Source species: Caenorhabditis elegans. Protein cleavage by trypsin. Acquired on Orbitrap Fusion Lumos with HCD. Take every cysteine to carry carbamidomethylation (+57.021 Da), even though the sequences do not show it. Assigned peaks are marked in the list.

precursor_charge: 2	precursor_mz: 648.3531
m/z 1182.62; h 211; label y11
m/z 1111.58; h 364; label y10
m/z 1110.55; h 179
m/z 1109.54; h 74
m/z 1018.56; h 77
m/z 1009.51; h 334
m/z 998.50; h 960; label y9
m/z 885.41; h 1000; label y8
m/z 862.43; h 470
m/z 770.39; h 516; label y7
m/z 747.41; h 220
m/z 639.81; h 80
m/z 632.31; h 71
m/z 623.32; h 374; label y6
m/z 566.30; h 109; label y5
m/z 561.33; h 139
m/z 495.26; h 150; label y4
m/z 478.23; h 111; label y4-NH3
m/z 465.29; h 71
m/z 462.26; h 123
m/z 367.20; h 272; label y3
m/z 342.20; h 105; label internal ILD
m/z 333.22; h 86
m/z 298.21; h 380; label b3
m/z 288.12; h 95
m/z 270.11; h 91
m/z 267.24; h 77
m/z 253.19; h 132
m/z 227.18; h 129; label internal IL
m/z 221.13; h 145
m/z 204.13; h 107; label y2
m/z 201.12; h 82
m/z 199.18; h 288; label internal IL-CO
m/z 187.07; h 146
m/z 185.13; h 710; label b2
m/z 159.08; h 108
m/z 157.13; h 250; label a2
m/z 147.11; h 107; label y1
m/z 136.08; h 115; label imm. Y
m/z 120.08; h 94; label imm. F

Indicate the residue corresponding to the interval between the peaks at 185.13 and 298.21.
gap=113.08; residue=leucine or isoleucine (L/I); residue mass=113.08

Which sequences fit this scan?
IAILDFGAQYGK
Confidence: firm, 99%
Probable second peptide in the scan: DATFDWVESVK, 2+, precursor 648.81. Ions: 187.07 is b2, 288.12 is b3, 333.22 is y3, 462.26 is y4, 561.33 is y5, 747.41 is y6, 862.43 is y7, 1009.51 is y8, 1110.55 is y9